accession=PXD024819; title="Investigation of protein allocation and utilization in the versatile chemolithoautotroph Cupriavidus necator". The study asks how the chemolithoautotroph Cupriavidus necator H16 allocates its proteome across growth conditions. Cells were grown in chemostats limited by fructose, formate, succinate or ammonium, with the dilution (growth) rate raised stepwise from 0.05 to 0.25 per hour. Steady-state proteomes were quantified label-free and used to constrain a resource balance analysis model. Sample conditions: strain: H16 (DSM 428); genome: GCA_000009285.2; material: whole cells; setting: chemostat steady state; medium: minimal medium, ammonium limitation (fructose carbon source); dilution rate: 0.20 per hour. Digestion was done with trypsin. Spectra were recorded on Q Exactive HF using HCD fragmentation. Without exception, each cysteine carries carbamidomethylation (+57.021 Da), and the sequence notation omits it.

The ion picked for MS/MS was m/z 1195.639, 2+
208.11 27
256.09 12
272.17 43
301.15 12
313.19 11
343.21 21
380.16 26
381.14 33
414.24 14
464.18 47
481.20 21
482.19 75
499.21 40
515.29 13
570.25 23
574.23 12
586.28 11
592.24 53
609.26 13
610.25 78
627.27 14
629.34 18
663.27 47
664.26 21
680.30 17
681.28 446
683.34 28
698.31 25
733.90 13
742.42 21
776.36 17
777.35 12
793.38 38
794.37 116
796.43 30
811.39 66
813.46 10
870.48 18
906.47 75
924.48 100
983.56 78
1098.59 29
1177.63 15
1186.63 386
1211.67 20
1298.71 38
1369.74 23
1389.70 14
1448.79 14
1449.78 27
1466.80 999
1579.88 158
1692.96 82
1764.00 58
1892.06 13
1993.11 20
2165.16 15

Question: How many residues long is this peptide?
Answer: Residues: 23.

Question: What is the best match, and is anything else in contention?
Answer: {"QPGDTQALIPASLDLQLNTAAPR": "confident"}

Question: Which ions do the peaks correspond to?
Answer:
mz,ion
272.17,y2
343.21,y3
414.24,y4
515.29,y5
629.34,y6
742.42,y7
870.48,y8
983.56,y9
1098.59,y10
1211.67,y11
1298.71,y12
1369.74,y13
1466.80,y14
733.90,y14^2
1579.88,y15
1692.96,y16
1764.00,y17
1892.06,y18
1993.11,y19
2165.16,y21
499.21,b5
627.27,b6
698.31,b7
811.39,b8
924.48,b9
1448.79,y14-H2O
1449.78,y14-NH3
208.11,b2-H2O
380.16,b4-H2O
381.14,b4-NH3
481.20,b5-H2O
482.19,b5-NH3
609.26,b6-H2O
610.25,b6-NH3
680.30,b7-H2O
681.28,b7-NH3
793.38,b8-H2O
794.37,b8-NH3
906.47,b9-H2O
1389.70,b14-H2O
1186.63,parent-H2O^2
301.15,int TQA
313.19,int QAL
570.25,int PGDTQA

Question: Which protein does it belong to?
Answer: Glucose-6-phosphate 1-dehydrogenase (zwf2, Q0K136), residues 399 to 421.

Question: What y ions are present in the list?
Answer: y2, y3, y4, y5, y6, y7, y8, y9, y10, y11, y12, y13, y14, y15, y16, y17, y18, y19 and y21.

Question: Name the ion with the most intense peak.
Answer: m/z 1466.80 represents y14, namely the last 14 residues (PASLDLQLNTAAPR), charge 1+.

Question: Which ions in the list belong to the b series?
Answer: b5, b6, b7, b8 and b9.